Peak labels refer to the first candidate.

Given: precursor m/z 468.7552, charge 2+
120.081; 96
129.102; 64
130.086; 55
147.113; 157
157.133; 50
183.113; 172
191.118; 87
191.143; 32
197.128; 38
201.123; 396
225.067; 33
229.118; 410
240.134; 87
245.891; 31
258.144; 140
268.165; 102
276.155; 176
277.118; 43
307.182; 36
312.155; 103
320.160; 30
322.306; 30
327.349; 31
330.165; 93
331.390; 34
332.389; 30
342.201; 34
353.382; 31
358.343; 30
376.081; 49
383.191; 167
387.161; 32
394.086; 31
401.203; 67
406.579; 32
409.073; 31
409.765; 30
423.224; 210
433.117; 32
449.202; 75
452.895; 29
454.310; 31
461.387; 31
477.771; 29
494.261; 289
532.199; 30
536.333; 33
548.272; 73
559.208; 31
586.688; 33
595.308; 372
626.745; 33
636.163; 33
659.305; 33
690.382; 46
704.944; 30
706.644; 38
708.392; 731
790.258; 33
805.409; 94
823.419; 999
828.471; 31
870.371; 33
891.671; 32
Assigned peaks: 147.11 -> y1+, 276.16 -> y2+, 423.22 -> y3+, 494.26 -> y4+, 595.31 -> y5+, 708.39 -> y6+, 823.42 -> y7+, 229.12 -> b2+, 342.20 -> b3+, 129.10 -> y1-H2O+, 130.09 -> y1-NH3+, 258.14 -> y2-H2O+, 690.38 -> y6-H2O+, 805.41 -> y7-H2O+, 201.12 -> a2+, 277.12 -> internal FE, 312.16 -> internal DLT-H2O, 320.16 -> internal TAF, 330.17 -> internal DLT, 401.20 -> internal DLTA, 449.20 -> internal TAFE, 120.08 -> imm. F
Candidate: IDLTAFEK
Estimated confidence: 99%
Modifications: none | Error: -0.6 ppm | Intensity explained: 71% | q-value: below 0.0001 | Protein: Glycine--tRNA ligase (CHLRE_05g233800v5, A0A2K3DRT1) | Residues: 437-444 | Measured neutral mass: 935.496 Da | Residues whose order the peaks leave open: none

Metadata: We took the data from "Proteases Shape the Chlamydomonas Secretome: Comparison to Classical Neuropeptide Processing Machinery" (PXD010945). The sample originates from Chlamydomonas reinhardtii. Protein digestion was performed with trypsin. The instrument in this experiment was Orbitrap Fusion.